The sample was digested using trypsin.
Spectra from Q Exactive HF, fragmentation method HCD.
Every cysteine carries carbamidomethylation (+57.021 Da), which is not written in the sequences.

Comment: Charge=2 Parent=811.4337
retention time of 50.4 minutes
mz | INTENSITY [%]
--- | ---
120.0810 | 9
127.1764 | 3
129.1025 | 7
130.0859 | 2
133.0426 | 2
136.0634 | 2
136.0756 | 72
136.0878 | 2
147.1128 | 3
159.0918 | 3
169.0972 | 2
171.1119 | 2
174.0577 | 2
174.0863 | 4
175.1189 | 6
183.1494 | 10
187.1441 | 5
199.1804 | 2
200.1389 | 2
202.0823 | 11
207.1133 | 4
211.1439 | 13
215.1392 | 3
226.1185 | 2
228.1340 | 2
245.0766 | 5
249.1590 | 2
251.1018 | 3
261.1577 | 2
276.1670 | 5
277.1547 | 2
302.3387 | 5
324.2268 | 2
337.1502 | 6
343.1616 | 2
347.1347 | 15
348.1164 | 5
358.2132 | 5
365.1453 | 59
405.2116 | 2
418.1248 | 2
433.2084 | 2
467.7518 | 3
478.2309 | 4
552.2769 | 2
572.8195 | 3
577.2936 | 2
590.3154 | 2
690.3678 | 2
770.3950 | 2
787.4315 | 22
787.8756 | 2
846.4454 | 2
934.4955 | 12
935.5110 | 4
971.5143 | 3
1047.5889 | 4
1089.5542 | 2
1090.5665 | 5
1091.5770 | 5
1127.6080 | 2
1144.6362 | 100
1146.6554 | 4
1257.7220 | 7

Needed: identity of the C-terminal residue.
Arginine, R.

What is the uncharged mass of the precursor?
Applying (m/z − 1.00728) × 2 yields 1620.853 Da.

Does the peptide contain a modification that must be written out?
No, there is none to report.

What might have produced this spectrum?
NSYLPIFPITAETR
Posterior probability: 0.99

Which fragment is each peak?
1144.6362 y10 | 136.0756 imm. Y | 365.1453 b3 | 787.4315 y7 | 347.1347 b3-18 | 211.1439 int LP | 934.4955 y8 | 202.0823 b2 | 183.1494 int LP-28 | 120.0810 imm. F | 1257.7220 y11 | 337.1502 a3 | 175.1189 y1 | 358.2132 int PIF | 276.1670 y2 | 187.1441 int IT-28 | 348.1164 b3-17 | 1047.5889 y9 | 478.2309 b4 | 174.0863 a2 | 251.1018 int SY | 215.1392 int IT | 572.8195 y10^2 | 467.7518 y8^2 | 249.1590 int YL-28 | 1127.6080 y10-17 | 577.2936 y5 | 261.1577 int IF | 405.2116 y3 | 324.2268 int LPI | 277.1547 int YL

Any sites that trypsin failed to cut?
No missed sites.

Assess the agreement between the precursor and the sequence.
With a calculated m/z of 811.4329, the error comes to +1.0 ppm.